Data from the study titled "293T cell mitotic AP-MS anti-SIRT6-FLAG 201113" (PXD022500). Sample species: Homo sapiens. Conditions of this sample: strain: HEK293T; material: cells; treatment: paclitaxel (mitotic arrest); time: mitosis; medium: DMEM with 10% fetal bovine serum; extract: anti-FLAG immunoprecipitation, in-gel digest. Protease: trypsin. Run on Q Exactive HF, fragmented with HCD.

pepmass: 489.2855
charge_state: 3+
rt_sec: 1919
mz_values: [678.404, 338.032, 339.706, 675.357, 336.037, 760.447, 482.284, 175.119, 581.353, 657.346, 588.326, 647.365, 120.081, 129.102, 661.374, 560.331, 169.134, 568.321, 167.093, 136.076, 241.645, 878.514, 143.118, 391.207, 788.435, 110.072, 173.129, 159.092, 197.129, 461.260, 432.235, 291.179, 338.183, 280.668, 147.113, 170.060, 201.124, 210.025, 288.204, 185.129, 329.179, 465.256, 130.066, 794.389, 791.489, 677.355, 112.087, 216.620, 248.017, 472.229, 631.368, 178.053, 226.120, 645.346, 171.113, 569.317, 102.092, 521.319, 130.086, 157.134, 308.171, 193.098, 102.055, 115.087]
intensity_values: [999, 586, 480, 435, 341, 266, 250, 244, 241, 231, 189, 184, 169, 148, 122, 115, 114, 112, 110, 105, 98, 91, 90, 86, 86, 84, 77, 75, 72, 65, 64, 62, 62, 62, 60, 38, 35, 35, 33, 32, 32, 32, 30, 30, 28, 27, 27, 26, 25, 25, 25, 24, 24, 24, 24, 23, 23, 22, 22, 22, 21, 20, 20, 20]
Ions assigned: 110.072 imm(H) | 112.087 imm(R-NH3) | 120.081 imm(F) | 169.134 PV-CO internal | 173.129 SL-CO internal | 175.119 y1 | 197.129 PV internal | 201.124 SL internal | 216.620 b3^2+ | 241.645 y3^2+ | 288.204 y2 | 291.179 y4^2+ | 308.171 H[Carbamidomethyl]L internal | 329.179 b6-H2O^2+ | 338.183 b6^2+ | 339.706 y5^2+ | 391.207 PVH[Carbamidomethyl] internal | 432.235 b3 | 465.256 y3-NH3 | 472.229 b4-NH3 | 482.284 y3 | 560.331 a5 | 581.353 y4 | 588.326 b5 | 647.365 a6 | 657.346 b6-H2O | 661.374 y5-NH3 | 675.357 b6 | 678.404 y5 | 760.447 a7 | 788.435 b7 | 791.489 y6 | 878.514 y7
Sequences that fit:
  RFQGVSLPVH[Carbamidomethyl]LR, probability 90%
Mods: carbamidomethylation on H10
Chemical formula: C66H108N22O16
Theoretical neutral mass: 1464.8314 Da
Explained intensity: 69%
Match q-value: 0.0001
Protein match: Large ribosomal subunit protein mL39 (MRPL39, Q9NYK5)
Location: 296-307
Species: Homo sapiens
Precursor neutral mass: 1464.835 Da